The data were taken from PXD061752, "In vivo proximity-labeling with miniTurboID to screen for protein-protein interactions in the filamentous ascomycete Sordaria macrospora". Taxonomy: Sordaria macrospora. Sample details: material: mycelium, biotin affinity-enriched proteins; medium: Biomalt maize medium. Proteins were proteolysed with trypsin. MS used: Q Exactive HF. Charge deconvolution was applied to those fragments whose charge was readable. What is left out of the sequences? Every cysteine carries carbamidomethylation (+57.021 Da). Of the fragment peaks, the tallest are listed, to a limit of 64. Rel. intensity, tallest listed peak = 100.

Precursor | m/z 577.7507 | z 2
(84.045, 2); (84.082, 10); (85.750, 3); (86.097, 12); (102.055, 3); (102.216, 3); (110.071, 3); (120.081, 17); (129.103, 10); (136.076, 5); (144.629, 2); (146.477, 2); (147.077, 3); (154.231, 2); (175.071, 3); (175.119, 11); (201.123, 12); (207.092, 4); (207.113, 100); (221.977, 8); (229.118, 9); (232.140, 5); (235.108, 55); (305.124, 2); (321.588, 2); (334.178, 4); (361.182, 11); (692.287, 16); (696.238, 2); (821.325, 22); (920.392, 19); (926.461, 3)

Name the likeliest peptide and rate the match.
{"SFVESEDEGR": "99%"}

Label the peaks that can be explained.
207.113 is a(2), 235.108 is b(2), 821.325 is y(7), 920.392 is y(8), 120.081 is Imm-F, 692.287 is y(6), 201.123 is internal VE-CO, 175.119 is y(1), 361.182 is y(3), 229.118 is internal VE, 232.140 is y(2), 334.178 is b(3), 102.055 is Imm-E, 84.045 is Imm-E-H2O